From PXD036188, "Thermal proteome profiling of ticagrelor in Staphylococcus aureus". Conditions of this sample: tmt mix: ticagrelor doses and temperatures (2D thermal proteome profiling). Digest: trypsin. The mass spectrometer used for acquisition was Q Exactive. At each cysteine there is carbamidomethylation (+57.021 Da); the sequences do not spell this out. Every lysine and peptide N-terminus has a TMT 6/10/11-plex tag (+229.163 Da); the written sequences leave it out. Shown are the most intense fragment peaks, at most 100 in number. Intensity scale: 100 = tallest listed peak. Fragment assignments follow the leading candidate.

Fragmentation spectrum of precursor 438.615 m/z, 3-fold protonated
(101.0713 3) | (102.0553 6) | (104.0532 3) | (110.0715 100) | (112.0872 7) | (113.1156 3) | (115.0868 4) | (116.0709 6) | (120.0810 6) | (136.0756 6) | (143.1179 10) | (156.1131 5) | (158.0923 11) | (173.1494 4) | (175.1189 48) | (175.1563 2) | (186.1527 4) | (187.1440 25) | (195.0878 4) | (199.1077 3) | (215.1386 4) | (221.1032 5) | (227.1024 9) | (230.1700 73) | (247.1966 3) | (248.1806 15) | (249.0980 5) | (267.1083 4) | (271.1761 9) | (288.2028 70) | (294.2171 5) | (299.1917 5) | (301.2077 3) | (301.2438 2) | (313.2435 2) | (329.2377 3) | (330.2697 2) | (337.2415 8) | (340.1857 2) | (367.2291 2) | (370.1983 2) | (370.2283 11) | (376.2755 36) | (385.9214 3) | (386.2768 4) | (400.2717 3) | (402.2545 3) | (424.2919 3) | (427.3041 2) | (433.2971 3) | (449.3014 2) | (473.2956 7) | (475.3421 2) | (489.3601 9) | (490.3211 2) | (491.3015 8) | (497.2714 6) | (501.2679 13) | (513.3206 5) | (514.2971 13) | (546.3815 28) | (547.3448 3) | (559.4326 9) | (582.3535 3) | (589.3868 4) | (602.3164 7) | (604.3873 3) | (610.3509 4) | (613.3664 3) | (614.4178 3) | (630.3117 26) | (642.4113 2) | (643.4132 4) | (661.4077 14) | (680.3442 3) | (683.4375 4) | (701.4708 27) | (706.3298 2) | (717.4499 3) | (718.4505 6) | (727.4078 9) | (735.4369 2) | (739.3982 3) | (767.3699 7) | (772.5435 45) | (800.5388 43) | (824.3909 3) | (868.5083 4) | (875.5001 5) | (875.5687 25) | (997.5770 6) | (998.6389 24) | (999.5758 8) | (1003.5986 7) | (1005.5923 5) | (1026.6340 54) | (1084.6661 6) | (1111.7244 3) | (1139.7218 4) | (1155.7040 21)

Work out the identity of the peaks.
y1 at 175.1189, y2 at 288.2028, y4 at 514.2971, y5 at 613.3664, y6 at 727.4078, b1++ at 294.2171, b2 at 701.4708, b3 at 800.5388, b4++ at 449.3014, b5 at 1026.6340, b6 at 1139.7218, y1-NH3 at 158.0923, y2-NH3 at 271.1761, y4-NH3 at 497.2714, a1 at 559.4326, a3 at 772.5435, a5 at 998.6389, a6 at 1111.7244, internal PEL at 340.1857, immonium E at 102.0553, immonium R-NH3 at 112.0872, intact tag at 230.1700

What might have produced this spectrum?
1. KNVPELR - 99%

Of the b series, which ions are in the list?
b1, b2, b3, b4, b5 and b6.

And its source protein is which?
Sau1hsdS1 (B0FFT6), residues 7 to 13 (not unique: other genes encoding it, 40).